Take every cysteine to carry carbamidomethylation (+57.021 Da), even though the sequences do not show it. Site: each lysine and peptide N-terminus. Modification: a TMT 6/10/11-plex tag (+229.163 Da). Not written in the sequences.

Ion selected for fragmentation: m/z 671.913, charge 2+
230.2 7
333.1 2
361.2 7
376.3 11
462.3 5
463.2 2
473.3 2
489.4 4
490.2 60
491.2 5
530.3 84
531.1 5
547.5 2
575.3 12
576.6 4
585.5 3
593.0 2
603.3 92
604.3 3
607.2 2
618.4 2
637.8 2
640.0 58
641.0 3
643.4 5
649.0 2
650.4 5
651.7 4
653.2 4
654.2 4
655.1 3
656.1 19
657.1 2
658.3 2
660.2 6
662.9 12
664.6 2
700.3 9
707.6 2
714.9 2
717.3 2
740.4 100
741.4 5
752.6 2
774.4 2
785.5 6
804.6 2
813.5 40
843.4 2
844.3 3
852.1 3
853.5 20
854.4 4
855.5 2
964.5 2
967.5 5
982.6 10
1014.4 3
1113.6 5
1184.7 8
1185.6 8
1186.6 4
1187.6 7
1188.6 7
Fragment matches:
* 333.1 = a(1)+
* 361.2 = b(1)+
* 376.3 = y(1)+
* 462.3 = a(2)+
* 490.2 = b(2)+
* 491.2 = b(2)+ isotope
* 530.3 = y(3)+
* 531.1 = y(3)+ isotope
* 575.3 = a(3)+
* 603.3 = b(3)+
* 604.3 = b(3)+ isotope
* 643.4 = y(4)+
* 662.9 = precursor-H2O++
* 700.3 = b(4)+
* 740.4 = y(5)+
* 741.4 = y(5)+ isotope
* 785.5 = a(5)+
* 813.5 = b(5)+
* 853.5 = y(6)+
* 854.4 = y(6)+ isotope
* 967.5 = b(7)+
* 982.6 = y(7)+
Sequence: MEIPIPGK 0.99
Backbone bonds with an ion: 6 of 7; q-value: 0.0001; Protein's organism: Homo sapiens; Measured neutral mass: 1341.811 Da; Order not fixed by the main ion series: P6-G7

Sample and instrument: organism=Homo sapiens. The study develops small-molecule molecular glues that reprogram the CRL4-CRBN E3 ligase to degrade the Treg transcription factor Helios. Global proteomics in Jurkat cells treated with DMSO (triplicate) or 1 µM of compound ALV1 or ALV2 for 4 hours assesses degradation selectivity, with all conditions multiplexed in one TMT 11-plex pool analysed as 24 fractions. Experimental condition: run type: fraction series; strain: Jurkat; material: cells; health: T-cell acute lymphoblastic leukemia cell line; time: 4 hours; tmt channels: vehicle (DMSO) x3, ALV1 1 µM, ALV2 1 µM; fraction: 6. For digestion, trypsin was used. The peptide ions were fragmented by CID; the mass spectrometer was Orbitrap Fusion Lumos. Fragment masses are of low resolution, good to about 0.5 m/z.